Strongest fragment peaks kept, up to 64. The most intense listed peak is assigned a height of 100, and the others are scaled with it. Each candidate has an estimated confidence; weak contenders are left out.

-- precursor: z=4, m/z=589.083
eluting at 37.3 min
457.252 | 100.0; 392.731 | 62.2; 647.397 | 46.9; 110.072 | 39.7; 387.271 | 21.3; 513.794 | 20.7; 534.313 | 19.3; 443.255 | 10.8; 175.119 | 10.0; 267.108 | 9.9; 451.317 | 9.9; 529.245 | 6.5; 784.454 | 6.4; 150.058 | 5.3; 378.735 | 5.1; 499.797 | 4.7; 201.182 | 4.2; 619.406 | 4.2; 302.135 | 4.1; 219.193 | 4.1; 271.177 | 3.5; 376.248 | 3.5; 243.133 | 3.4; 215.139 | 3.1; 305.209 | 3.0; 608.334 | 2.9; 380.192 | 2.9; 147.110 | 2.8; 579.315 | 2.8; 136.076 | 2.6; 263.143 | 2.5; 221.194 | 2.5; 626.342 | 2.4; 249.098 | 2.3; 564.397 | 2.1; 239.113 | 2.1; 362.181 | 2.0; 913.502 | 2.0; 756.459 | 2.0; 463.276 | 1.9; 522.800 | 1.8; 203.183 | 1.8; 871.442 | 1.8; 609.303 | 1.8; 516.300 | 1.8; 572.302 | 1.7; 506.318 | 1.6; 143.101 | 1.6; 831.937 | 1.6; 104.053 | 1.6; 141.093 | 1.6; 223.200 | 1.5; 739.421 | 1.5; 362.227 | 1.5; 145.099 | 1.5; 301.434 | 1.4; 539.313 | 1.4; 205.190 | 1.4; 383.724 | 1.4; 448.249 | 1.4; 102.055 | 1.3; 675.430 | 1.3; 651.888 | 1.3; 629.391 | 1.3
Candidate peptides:
1. (itraq8)-AYSIMK(itraq8)DEDQIK(itraq8) | fairly confident
Formula: C83[13C]21H173N24[15N]3O31S | Backbone bonds with an ion: 7 of 11 | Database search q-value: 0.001 | Observed mass: 2352.303 Da | Residues the ladder does not order: M5-K6, D7-Q10
Ion assignments: 451.317 = y1; 564.397 = y2; 376.248 = b1; 539.313 = b2; 626.342 = b3; 739.421 = b4; 651.888 = b6²⁺; 675.430 = y3-NH3; 608.334 = b3-H2O; 102.055 = imm E; 104.053 = imm M; 136.076 = imm Y; 305.209 = cleaved tag

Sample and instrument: The sample was taken from Penaeus vannamei. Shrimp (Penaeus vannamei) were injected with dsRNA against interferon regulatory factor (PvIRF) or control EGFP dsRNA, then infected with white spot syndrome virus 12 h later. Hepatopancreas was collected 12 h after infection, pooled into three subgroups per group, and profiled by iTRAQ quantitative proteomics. Sample details: material: hepatopancreas; treatment: white spot syndrome virus infection; time: 12 h post infection. Protease for the digest: trypsin. The mass spectrometer was Q Exactive HF.